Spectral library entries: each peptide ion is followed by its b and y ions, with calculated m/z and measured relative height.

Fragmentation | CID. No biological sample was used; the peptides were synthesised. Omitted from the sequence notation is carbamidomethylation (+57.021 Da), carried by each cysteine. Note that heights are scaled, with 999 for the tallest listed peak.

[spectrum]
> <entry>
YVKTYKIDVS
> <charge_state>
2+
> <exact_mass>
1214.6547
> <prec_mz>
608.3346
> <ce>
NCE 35
m/z (Th)  Abundance  annotation
205.118  75  y2
263.139  365  b2
320.145  32  y3
328.176  32  b5^2
391.234  86  b3
392.224  54  b6^2
413.221  11  y7^2
433.229  32  y4
448.766  54  b7^2
477.269  913  y8^2
492.282  204  b4
506.279  849  b8^2
526.803  118  y9^2
555.813  795  b9^2
561.324  150  y5
655.345  140  b5
724.388  226  y6
783.440  86  b6
825.435  494  y7
896.524  161  b7
953.530  999  y8
1011.551  258  b8
1052.599  32  y9
1110.619  21  b9

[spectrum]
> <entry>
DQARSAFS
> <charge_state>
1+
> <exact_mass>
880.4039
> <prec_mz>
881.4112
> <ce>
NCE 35
m/z (Th)  Abundance  annotation
471.231  40  b4
558.263  10  b5
567.289  10  y5
629.300  20  b6
638.326  20  y6
766.384  999  y7
776.369  160  b7

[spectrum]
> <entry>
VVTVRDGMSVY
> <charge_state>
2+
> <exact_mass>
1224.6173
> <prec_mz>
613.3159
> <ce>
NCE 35
m/z (Th)  Abundance  annotation
182.081  153  y1
199.144  153  b2
281.150  176  y2
300.192  94  b3
368.182  141  y3
399.260  47  b4
414.189  12  y7^2
429.729  35  b8^2
463.724  24  y8^2
473.245  423  b9^2
499.222  71  y4
514.247  670  y9^2
522.779  999  b10^2
555.361  306  b5
556.244  71  y5
563.782  47  y10^2
670.388  71  b6
671.271  106  y6
727.410  94  b7
827.372  223  y7
858.450  646  b8
926.440  165  y8
945.482  564  b9
1027.488  823  y9
1044.551  694  b10